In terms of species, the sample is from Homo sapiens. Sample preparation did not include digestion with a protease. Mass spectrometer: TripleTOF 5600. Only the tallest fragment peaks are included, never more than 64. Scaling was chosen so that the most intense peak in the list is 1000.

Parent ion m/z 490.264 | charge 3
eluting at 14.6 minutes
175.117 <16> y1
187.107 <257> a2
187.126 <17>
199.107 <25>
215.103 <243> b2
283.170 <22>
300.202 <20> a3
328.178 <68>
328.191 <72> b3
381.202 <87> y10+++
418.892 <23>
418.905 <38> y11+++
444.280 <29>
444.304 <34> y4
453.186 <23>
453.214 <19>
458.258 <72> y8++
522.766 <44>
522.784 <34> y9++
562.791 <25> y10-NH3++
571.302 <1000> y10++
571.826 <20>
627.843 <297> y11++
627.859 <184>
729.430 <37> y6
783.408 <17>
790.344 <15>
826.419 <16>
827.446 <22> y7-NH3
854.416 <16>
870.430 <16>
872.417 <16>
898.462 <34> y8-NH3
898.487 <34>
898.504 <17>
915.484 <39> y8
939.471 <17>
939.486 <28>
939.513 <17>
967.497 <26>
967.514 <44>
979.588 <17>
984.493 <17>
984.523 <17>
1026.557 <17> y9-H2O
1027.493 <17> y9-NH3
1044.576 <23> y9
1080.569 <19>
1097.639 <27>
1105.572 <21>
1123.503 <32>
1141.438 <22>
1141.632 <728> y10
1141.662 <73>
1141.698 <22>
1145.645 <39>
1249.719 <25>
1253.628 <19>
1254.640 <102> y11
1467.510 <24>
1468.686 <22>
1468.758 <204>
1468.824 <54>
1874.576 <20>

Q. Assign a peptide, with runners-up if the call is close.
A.
#1 DVIPEADREGVIR (confidence 99%)